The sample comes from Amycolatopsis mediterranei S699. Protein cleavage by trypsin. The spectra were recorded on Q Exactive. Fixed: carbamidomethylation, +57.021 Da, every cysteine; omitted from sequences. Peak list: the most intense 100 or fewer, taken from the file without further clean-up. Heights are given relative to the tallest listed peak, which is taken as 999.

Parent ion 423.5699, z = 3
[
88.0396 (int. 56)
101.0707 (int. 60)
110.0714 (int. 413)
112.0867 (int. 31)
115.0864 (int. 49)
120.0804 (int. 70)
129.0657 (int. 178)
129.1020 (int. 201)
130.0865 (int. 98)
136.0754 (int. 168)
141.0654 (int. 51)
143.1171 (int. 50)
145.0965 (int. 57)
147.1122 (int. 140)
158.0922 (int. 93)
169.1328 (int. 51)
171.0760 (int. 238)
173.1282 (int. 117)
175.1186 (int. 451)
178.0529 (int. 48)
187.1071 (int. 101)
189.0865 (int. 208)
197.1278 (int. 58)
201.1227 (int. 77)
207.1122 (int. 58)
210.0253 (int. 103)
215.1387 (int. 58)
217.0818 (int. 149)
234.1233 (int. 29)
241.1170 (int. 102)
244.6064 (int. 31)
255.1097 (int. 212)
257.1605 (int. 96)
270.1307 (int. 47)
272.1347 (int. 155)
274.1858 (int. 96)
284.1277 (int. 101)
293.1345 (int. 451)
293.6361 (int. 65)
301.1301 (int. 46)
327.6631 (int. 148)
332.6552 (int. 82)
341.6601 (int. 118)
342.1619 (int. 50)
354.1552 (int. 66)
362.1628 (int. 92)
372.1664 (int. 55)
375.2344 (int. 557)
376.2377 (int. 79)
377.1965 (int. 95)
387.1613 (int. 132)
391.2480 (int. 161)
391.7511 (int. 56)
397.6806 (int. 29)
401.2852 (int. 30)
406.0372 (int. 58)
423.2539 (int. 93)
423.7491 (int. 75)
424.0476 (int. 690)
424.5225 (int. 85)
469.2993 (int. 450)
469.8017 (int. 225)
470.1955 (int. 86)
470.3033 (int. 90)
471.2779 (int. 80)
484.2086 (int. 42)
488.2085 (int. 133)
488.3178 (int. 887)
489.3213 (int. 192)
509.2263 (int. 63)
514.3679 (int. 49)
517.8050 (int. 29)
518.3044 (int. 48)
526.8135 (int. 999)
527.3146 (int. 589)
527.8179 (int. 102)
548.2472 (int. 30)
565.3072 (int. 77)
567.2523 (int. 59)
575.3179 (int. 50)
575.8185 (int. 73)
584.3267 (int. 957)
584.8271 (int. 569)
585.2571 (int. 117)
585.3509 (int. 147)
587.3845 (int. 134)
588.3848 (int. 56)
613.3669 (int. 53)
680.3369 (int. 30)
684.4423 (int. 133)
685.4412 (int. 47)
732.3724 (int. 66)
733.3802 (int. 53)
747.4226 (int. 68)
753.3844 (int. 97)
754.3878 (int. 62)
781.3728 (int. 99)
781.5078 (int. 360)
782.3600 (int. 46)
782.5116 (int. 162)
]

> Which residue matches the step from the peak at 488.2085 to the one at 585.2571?
The step is 97.0486; proline (P) has residue mass 97.0528 and matches it.

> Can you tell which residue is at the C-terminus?
R = arginine.

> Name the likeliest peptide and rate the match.
TDDRPPVLTVR, 0.99

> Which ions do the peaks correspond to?
- 88.0396: Imm-D
- 112.0867: Imm-R-NH3
- 158.0922: y1-NH3
- 169.1328: int. PV-CO
- 173.1282: int. TV-CO
- 175.1186: y1
- 189.0865: a2
- 197.1278: int. PV
- 201.1227: int. TV
- 215.1387: int. LT
- 217.0818: b2
- 244.6064: b4^2
- 257.1605: y2-NH3
- 272.1347: int. DR
- 274.1858: y2
- 284.1277: b5-H2O^2
- 293.1345: b5^2
- 293.6361: b5^2 isotope
- 332.6552: b6-H2O^2
- 341.6601: b6^2
- 342.1619: b6^2 isotope
- 375.2344: y3
- 376.2377: y3 isotope
- 387.1613: int. DDR
- 391.2480: y7^2
- 391.7511: y7^2 isotope
- 469.2993: y8^2
- 469.8017: y8^2 isotope
- 470.1955: b4-H2O
- 470.3033: y8^2 2nd isotope
- 488.2085: b4
- 488.3178: y4
- 489.3213: y4 isotope
- 517.8050: y9-H2O^2
- 518.3044: y9-NH3^2
- 526.8135: y9^2
- 527.3146: y9^2 isotope
- 527.8179: y9^2 2nd isotope
- 567.2523: b5-H2O
- 575.3179: y10-H2O^2
- 575.8185: y10-NH3^2
- 584.3267: y10^2
- 584.8271: y10^2 isotope
- 585.2571: b5
- 587.3845: y5
- 588.3848: y5 isotope
- 684.4423: y6
- 685.4412: y6 isotope
- 753.3844: a7
- 754.3878: a7 isotope
- 781.3728: b7